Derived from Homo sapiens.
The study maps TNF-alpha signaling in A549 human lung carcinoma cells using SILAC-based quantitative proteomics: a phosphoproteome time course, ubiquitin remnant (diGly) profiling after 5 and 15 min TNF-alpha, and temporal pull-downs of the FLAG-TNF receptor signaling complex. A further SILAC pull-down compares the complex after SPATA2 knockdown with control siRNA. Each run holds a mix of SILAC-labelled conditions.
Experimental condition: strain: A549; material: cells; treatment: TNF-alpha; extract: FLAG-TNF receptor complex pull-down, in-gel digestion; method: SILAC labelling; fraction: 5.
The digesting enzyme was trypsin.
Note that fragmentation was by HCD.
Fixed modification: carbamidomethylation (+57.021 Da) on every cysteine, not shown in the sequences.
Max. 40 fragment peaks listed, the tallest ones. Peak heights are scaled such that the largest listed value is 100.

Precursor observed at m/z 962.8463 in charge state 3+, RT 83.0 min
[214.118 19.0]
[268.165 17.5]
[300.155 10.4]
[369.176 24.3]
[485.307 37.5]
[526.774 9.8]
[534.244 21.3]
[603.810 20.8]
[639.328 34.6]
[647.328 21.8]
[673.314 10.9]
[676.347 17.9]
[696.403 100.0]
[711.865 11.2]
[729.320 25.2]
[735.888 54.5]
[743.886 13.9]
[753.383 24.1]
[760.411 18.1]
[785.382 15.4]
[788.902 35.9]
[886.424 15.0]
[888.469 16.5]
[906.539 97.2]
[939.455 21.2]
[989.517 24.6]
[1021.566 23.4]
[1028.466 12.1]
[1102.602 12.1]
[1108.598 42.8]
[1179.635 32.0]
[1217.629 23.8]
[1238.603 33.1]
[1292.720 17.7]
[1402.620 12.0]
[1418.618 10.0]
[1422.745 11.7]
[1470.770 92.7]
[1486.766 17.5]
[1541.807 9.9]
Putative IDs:
  EVAPPYQGADPILATALASDPIPNPLQK - 90%
Modified residues: none; Theoretical neutral mass: 2885.5175 Da; Precursor error: -0.1 ppm; Intensity explained: 41%; Backbone bonds with an ion: 11 of 27; Protein: Tumor necrosis factor receptor superfamily member 1A (TNFRSF1A, P19438); Precursor neutral mass: 2885.517 Da
Fragment ions: {"485.307": "y4", "696.403": "y6", "906.539": "y8", "1021.566": "y9", "1108.598": "y10", "1179.635": "y11", "1292.720": "y12", "300.155": "b3", "785.382": "b7", "1028.466": "b10", "1238.603": "b12", "268.165": "int. VAP"}